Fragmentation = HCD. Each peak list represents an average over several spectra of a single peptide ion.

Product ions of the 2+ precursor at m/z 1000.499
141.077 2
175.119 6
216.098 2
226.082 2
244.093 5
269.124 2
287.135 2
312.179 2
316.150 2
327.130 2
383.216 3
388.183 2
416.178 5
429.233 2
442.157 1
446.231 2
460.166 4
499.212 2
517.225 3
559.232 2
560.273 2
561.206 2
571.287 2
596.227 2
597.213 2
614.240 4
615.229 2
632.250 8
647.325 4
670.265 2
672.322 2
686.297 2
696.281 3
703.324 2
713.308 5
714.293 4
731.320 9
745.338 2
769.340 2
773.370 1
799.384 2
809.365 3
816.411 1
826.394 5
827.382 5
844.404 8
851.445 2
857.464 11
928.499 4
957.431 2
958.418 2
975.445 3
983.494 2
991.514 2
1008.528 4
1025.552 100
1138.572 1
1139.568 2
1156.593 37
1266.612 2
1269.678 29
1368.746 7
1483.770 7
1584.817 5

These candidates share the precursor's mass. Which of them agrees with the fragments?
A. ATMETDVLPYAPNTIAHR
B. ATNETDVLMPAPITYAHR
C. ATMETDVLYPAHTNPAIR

Final answer: B, ATNETDVLMPAPITYAHR.

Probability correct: 99%
Peak annotations: 1025.552 -> y9; 1156.593 -> y10; 1269.678 -> y11; 857.464 -> y7; 731.320 -> b7; 632.250 -> b6; 844.404 -> b8; 1483.770 -> y13; 1368.746 -> y12; 175.119 -> y1; 244.093 -> NE internal; 827.382 -> b8-NH3; 1584.817 -> y14; 713.308 -> b7-H2O; 416.178 -> b4; 826.394 -> b8-H2O; 714.293 -> b7-NH3; 614.240 -> b6-H2O; 928.499 -> y8; 1008.528 -> y9-NH3; 460.166 -> NETD internal; 647.325 -> y5; 383.216 -> y3; 517.225 -> b5; 975.445 -> b9; 216.098 -> TN internal; 615.229 -> b6-NH3; 312.179 -> y2; 1139.568 -> y10-NH3; 429.233 -> TDVL internal; 287.135 -> b3; 958.418 -> b9-NH3; 703.324 -> a7; 269.124 -> b3-H2O; 226.082 -> NE-H2O internal; 957.431 -> b9-H2O; 499.212 -> b5-H2O; 316.150 -> TDV internal; 388.183 -> a4; 816.411 -> a8; 1138.572 -> y10-H2O